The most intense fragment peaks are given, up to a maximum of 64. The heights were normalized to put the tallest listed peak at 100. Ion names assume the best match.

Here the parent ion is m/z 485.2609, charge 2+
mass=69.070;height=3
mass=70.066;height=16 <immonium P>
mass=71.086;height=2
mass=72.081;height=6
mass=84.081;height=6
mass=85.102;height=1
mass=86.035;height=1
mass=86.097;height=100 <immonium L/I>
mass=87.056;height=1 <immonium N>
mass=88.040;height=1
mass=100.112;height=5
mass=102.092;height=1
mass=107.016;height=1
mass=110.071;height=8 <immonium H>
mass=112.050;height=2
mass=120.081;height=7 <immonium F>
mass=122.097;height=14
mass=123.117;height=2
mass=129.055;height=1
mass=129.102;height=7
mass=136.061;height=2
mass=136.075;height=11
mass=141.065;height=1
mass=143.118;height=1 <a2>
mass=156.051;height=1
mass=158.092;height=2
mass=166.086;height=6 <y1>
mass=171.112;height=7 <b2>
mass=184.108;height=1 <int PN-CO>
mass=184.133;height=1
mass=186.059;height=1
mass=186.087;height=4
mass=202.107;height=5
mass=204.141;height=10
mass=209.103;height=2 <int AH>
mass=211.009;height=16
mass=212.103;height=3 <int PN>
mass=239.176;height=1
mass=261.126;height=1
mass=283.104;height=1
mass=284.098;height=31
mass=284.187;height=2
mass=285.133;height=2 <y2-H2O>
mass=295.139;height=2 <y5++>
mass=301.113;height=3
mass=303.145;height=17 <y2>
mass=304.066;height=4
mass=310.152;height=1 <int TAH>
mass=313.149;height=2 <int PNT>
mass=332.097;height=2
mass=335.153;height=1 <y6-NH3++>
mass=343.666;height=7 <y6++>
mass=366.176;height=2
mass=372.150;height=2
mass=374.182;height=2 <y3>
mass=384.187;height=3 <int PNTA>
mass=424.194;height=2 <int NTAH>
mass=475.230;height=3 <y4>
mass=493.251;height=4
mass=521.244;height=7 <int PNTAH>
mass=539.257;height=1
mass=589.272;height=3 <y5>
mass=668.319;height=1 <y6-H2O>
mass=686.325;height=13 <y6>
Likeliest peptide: LGIPNTAHF (high)
Modified residues: none; Calculated mass: 968.5080 Da; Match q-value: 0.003; Organism: Homo sapiens; Residues whose order the peaks leave open: L1-G2

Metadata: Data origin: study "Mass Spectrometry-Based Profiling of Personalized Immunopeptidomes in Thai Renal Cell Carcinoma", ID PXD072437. Species of origin: Homo sapiens. Experimental condition: material: kidney tumour tissue; clinical group: renal cell carcinoma; extract: HLA class I immunopeptides (W6/32 immunoprecipitation); fraction: 4. The experiment did not involve protease digestion of the sample. Tandem mass spectra were obtained on Q Exactive HF.